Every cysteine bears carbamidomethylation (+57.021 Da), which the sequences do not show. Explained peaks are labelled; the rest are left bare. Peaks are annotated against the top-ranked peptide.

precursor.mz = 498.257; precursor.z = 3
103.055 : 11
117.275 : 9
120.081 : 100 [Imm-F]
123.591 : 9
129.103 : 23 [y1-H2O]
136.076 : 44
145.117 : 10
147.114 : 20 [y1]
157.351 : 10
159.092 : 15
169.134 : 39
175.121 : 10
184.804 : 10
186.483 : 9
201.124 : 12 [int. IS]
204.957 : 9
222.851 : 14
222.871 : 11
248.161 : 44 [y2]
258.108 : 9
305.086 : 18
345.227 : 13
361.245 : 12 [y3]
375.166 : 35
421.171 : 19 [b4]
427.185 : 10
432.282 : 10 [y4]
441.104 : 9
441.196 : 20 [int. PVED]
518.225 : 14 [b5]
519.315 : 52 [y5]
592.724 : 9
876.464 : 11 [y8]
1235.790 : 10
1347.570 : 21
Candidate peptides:
1. ESGFPVEDISAITK, probability 0.99
Modified residues: none; Molecular formula: C66H105N15O24; Matched intensity: 49%; Species: Sordaria macrospora; Precursor neutral mass: 1491.749 Da; Residues whose order the peaks leave open: E1-F4, E7-I9

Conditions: The sample was obtained from Sordaria macrospora. Proteins were subjected to digestion with trypsin. Measured on Q Exactive HF (HCD).